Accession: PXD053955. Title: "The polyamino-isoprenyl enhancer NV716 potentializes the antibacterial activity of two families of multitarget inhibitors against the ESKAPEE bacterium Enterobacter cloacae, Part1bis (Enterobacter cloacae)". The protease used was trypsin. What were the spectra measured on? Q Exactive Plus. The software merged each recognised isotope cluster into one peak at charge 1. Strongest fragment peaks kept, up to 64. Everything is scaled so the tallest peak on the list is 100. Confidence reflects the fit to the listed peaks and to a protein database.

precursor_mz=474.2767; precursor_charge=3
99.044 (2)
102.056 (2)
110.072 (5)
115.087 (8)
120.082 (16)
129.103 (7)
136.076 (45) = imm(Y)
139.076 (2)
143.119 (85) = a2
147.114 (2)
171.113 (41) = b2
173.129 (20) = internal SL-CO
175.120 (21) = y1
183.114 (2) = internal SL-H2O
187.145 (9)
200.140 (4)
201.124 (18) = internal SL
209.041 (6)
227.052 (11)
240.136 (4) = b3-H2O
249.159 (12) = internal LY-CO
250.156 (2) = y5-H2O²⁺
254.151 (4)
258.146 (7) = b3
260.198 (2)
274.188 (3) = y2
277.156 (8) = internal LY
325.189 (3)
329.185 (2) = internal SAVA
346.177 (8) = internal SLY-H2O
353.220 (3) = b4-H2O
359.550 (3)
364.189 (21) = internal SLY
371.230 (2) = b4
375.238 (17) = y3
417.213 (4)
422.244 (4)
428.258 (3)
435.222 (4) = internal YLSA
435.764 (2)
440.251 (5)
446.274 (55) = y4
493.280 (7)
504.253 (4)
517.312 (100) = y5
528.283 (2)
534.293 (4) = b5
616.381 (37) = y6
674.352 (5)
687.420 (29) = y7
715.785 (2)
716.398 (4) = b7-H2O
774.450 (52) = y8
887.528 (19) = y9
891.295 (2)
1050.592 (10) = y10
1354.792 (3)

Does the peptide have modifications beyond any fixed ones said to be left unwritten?
No, none.

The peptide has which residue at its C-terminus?
Arginine [R].

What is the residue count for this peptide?
14 residues.

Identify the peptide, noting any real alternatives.
1) AVSLYLSAVAATVR (near certain)

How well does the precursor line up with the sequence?
Referenced to the computed m/z of 474.2768, the error is -0.2 ppm.